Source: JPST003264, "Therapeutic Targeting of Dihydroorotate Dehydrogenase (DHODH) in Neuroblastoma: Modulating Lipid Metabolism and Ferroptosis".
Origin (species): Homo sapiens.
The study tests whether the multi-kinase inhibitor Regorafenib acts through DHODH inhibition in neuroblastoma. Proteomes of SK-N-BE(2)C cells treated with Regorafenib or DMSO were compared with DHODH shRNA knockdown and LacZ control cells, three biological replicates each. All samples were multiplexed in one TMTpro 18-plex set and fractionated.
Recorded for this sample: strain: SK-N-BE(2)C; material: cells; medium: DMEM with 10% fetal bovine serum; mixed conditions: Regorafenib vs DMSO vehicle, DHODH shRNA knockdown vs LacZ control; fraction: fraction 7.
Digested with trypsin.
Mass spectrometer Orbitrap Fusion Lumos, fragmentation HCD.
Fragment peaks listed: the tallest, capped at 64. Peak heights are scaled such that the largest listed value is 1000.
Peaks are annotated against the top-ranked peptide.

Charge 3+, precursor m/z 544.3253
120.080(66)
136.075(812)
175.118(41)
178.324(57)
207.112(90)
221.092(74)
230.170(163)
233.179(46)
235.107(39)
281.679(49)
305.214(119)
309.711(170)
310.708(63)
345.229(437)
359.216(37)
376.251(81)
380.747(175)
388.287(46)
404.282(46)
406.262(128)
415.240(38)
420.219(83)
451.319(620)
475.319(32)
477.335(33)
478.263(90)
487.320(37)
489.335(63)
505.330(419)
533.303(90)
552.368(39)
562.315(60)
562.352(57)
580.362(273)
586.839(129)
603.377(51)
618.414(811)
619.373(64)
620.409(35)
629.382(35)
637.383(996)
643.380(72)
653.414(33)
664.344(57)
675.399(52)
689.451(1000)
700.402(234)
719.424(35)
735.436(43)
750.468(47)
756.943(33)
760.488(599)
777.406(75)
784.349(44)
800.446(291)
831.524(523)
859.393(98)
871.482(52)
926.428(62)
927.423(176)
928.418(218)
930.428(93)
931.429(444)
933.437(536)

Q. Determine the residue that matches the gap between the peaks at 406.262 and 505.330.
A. The residue mass of valine (V) is 99.068, which matches the gap of 99.068.

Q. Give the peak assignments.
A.
451.319,y1
580.362,y2
637.383,y3
800.446,y4
871.482,y5
406.262,b1
505.330,b2
618.414,b3
689.451,b4
760.488,b5
831.524,b6
562.352,y2-H2O
281.679,y2-H2O++
619.373,y3-H2O
487.320,b2-H2O
477.335,a2
207.112,internal-AY-CO
221.092,internal-YG
235.107,internal-AY
136.075,Y immonium
305.214,cleaved tag

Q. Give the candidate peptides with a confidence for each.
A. [+304.2071]-TVLAAAYGEK[+304.2071]
Estimated confidence: secure

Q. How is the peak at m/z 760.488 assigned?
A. m/z 760.488 represents b5, namely the first 5 residues (TVLAA), charge 1+.

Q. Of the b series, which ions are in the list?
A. b1, b2, b3, b4, b5 and b6.